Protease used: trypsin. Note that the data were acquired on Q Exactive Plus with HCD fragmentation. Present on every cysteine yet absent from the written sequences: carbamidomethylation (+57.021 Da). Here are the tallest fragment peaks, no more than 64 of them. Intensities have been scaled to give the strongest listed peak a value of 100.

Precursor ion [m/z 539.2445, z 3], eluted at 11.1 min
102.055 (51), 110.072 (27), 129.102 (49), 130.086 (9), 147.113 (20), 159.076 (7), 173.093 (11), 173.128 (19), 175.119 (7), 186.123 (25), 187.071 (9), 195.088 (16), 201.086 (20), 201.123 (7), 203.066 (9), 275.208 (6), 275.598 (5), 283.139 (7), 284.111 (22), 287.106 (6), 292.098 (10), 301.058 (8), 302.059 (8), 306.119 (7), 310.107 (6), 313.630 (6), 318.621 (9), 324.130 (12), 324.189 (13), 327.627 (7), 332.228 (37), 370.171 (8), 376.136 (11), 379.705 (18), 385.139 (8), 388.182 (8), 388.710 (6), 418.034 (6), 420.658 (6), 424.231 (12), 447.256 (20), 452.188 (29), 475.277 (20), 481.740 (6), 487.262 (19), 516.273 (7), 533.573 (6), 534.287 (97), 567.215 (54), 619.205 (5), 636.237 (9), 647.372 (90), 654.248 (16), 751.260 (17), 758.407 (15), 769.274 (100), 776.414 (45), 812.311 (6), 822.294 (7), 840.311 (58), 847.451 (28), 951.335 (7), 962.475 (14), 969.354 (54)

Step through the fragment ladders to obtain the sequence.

A neutral mass of 1614.712 Da follows from the precursor at m/z 539.2445 with charge 3+.

y ions, from the C-terminus, starting at water plus a proton (19.018):
y1 147.113: +128.095 = K
y2 275.208: +128.095 = K
y3 332.228: +57.020 = G
y4 447.256: +115.028 = D
y5 534.287: +87.031 = S
y6 647.372: +113.085 = L/I
y7 776.414: +129.042 = E
y8 847.451: +71.037 = A
y9 962.475: +115.024 = D
Remaining mass between the last y ion and MH+: 653.24 = a stretch of undetermined residues

b ladder, starting at 1.007 for a proton, read from the N-terminus:
b2 195.088: +194.081 = possibly G + H (order not shown)
b3 324.130: +129.042 = E
b4 452.188: +128.058 = Q
b5 567.215: +115.027 = D
b6 654.248: +87.033 = S
b7 769.274: +115.026 = D
b8 840.311: +71.037 = A
b9 969.354: +129.043 = E

Together the steps give <194.081>EQDSDAELSDGKK, with each open stretch written as its mass. Leu and Ile weigh the same, so both are written L.

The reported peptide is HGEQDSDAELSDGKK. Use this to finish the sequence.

194.081 = HG (calculated 194.080)
Peptide mass: 1614.712 Da (calculated).

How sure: confident
Ion assignments: 102.055 imm(E) | 110.072 imm(H) | 129.102 y1-H2O | 130.086 y1-NH3 | 147.113 y1 | 159.076 int. GE-CO | 173.093 int. AE-CO | 173.128 int. LS-CO | 186.123 int. GK | 187.071 int. GE | 195.088 b2 | 201.086 int. AE | 201.123 int. LS | 203.066 int. DS | 275.208 y2 | 275.598 b5-NH3^2 | 284.111 b5^2 | 306.119 b3-H2O | 318.621 b6-H2O^2 | 324.130 b3 | 324.189 y6^2 | 327.627 b6^2 | 332.228 y3 | 376.136 b7-H2O^2 | 379.705 y7-H2O^2 | 385.139 b7^2 | 388.182 int. SDGK | 388.710 y7^2 | 420.658 b8^2 | 424.231 y8^2 | 447.256 y4 | 452.188 b4 | 481.740 y9^2 | 516.273 y5-H2O | 533.573 precursor-NH3^3 | 534.287 y5 | 567.215 b5 | 636.237 b6-H2O | 647.372 y6 | 654.248 b6 | 751.260 b7-H2O | 758.407 y7-H2O | 769.274 b7 | 776.414 y7 | 812.311 a8 | 822.294 b8-H2O | 840.311 b8 | 847.451 y8 | 951.335 b9-H2O | 962.475 y9 | 969.354 b9